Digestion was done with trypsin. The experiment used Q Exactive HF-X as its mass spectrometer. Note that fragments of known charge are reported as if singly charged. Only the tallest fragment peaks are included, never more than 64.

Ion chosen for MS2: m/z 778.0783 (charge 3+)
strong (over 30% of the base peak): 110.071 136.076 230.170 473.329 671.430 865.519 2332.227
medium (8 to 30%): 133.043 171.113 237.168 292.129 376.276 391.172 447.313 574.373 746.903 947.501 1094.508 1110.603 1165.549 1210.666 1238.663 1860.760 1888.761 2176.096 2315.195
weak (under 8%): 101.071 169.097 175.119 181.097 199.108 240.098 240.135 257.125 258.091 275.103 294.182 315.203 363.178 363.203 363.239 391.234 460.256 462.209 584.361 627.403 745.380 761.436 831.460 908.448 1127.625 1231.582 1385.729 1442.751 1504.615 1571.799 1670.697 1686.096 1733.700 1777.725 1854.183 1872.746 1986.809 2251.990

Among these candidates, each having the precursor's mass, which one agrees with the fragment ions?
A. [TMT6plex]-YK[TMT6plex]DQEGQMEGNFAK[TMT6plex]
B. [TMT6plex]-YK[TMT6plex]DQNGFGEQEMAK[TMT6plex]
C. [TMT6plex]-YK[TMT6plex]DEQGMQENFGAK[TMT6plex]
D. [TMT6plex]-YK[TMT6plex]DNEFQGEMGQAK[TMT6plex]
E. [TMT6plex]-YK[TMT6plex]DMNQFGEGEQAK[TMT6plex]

[TMT6plex]-YK[TMT6plex]DMNQFGEGEQAK[TMT6plex], listed as E. b and y ions with a match: 3 for A, 3 for B, 3 for C, 3 for D and 10 for E.

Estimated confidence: 99%
What each peak is:
101.071: immonium Q
136.076: immonium Y
230.170: whole tag
376.276: y1
447.313: y2
761.436: y5
865.519: b3
947.501: y7
1110.603: b5
1210.666: a6
1238.663: b6
1385.729: b7
1442.751: b8
1571.799: b9
2332.227: precursor